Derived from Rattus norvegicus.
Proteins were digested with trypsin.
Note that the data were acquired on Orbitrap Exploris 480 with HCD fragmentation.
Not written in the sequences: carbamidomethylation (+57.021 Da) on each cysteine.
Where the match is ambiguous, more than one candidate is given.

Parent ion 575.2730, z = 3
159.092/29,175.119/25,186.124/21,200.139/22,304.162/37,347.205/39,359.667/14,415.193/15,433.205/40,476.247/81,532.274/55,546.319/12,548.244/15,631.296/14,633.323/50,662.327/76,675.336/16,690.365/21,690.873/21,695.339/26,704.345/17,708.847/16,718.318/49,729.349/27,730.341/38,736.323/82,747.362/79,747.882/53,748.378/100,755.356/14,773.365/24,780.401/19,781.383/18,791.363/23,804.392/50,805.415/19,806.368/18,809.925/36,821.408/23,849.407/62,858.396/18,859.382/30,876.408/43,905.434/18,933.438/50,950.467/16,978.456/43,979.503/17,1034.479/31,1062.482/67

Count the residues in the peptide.
Residue count: 13.

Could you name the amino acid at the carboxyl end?
R, that is, arginine.

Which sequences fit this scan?
LFREEEEEWEATR
How sure: very likely

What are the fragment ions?
y1 +R 175.119, y3 +AT 347.205, y4 +E 476.247, y5 +W 662.327, y6 +E 791.363, b6 804.392, b7 +E 933.438, b8 +E 1062.482, y6-H2O 773.365, a7 905.434, a8 1034.479, REE internal 415.193, W immonium 159.092

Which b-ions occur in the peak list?
b6, b7 and b8.

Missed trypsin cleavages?
Yes: after R3 (1 in all).

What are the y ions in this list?
y1, y3, y4, y5 and y6.